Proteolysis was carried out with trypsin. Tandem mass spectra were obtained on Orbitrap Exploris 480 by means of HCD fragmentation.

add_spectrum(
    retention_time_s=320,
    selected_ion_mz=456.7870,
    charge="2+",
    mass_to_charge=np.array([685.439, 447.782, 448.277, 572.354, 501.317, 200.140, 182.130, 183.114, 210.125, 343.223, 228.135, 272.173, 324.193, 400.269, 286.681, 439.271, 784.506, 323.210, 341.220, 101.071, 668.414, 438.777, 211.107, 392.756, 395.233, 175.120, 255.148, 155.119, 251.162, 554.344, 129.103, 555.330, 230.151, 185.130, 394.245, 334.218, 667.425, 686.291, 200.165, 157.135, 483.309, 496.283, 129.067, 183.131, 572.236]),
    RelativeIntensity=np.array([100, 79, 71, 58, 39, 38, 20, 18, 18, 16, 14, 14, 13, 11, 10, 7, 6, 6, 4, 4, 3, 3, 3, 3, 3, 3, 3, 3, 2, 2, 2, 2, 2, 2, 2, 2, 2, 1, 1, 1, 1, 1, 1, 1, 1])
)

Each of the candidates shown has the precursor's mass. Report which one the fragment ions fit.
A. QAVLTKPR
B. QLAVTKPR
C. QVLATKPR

Candidate C, QVLATKPR. The b and y ion matches total 7 for A, 7 for B and 13 for C.

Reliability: confident
Ions assigned: 685.44: y6, 447.78: precursor-H2O++, 448.28: precursor-NH3++, 572.35: y5, 501.32: y4, 200.14: a2, 210.13: b2-H2O, 343.22: y6++, 228.14: b2, 272.17: y2, 324.19: b3-NH3, 400.27: y3, 286.68: y5++, 784.51: y7, 323.21: b3-H2O, 341.22: b3, 101.07: a1, 668.41: y6-NH3, 211.11: b2-NH3, 392.76: y7++, 395.23: b4-NH3, 175.12: y1, 255.15: y2-NH3, 251.16: y4++, 554.34: y5-H2O, 555.33: y5-NH3, 230.15: internal-TK, 185.13: internal-LA, 394.25: b4-H2O, 334.22: y6-H2O++, 667.43: y6-H2O, 157.14: internal-LA-CO, 483.31: y4-H2O, 496.28: b5-NH3